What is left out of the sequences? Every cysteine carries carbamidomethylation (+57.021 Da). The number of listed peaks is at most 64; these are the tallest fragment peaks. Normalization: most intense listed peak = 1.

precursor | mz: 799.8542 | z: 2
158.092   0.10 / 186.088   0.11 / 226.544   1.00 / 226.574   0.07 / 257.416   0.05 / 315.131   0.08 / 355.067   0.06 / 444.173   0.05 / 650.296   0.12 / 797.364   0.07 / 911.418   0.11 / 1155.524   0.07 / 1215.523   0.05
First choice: NAEEMLNFTSGEEK, probable, 90%
Calculated monoisotopic mass: 1597.6930 Da | Precursor error: +0.5 ppm | Share of listed intensity explained: 36% | Cleavages seen: 6 of 13 | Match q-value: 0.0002 | Protein match: CCT-theta (FOMPIDRAFT_1143744, S8FW55) | Residues: 261-274
Ions assigned:
- 158.092: a2
- 186.088: b2
- 315.131: b3
- 444.173: b4
- 650.296: y6
- 797.364: y7
- 911.418: y8
- 1155.524: y10

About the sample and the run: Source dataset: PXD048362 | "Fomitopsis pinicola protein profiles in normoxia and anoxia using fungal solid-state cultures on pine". The sample was sourced from Fomitopsis pinicola. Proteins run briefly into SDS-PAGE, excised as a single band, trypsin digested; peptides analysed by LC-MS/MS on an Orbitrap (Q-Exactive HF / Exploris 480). Proteins were subjected to digestion with trypsin. Tandem mass spectra were obtained on Orbitrap Exploris 480.